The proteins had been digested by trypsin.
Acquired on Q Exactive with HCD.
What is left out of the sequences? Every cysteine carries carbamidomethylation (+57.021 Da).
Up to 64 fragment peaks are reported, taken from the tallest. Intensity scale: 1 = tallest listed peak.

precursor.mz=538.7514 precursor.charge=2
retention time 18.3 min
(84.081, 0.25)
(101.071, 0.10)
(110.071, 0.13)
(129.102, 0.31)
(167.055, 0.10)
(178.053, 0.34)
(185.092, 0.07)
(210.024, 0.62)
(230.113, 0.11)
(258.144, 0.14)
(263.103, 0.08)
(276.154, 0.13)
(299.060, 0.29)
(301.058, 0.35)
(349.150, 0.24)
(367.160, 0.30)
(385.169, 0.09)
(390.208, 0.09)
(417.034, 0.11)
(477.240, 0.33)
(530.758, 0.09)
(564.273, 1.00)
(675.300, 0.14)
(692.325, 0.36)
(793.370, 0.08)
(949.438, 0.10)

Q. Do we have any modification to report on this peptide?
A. Yep: cyclisation to pyroglutamate on the N-terminus.

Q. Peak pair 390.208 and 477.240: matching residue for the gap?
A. Difference 87.032, in line with serine (S) (residue mass 87.032).

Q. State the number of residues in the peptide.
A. It has 10 residues.

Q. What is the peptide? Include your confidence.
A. {"(pyro)-QATTQSSSQR": "99%"}

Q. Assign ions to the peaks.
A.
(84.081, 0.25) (n/a)
(101.071, 0.10) (imm. Q)
(110.071, 0.13) (n/a)
(129.102, 0.31) (n/a)
(167.055, 0.10) (n/a)
(178.053, 0.34) (n/a)
(185.092, 0.07) (n/a)
(210.024, 0.62) (n/a)
(230.113, 0.11) (internal TQ)
(258.144, 0.14) (n/a)
(263.103, 0.08) (n/a)
(276.154, 0.13) (n/a)
(299.060, 0.29) (n/a)
(301.058, 0.35) (n/a)
(349.150, 0.24) (n/a)
(367.160, 0.30) (b4-H2O)
(385.169, 0.09) (b4)
(390.208, 0.09) (y3)
(417.034, 0.11) (n/a)
(477.240, 0.33) (y4)
(530.758, 0.09) (n/a)
(564.273, 1.00) (y5)
(675.300, 0.14) (y6-NH3)
(692.325, 0.36) (y6)
(793.370, 0.08) (y7)
(949.438, 0.10) (n/a)

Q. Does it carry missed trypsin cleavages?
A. It has none.

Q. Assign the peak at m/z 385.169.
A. The annotation at m/z 385.169 is b4, which stands for the first 4 residues (QATT), charge 1+.

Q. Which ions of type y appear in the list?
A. y3, y4, y5, y6 and y7.

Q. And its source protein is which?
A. Myomesin 2 (Myom2, Q14BI5), residues 37 to 46.